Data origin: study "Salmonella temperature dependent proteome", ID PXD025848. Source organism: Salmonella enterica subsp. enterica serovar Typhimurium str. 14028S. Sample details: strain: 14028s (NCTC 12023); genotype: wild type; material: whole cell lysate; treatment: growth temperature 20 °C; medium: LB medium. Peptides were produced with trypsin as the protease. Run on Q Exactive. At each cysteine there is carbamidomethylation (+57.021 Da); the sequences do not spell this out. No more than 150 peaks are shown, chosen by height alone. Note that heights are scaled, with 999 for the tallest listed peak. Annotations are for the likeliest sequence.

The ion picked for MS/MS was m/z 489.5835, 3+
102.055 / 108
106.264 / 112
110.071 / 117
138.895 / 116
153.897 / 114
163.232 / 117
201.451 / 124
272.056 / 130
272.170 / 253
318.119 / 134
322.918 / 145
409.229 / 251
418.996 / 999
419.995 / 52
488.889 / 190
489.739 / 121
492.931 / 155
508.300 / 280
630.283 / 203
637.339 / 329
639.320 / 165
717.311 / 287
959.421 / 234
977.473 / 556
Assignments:
ion	m/z
y(2)	272.17
y(3)	409.23
y(4)	508.30
y(5)	637.34
b(5)	630.28
b(6)	717.31
immonium E	102.06
immonium H	110.07
Top candidate: REESQSIEVHPR, high
Molecular formula: C60H99N21O22
Calculated monoisotopic mass: 1465.7274 Da
Matched intensity: 35%
Bond coverage: 6 of 11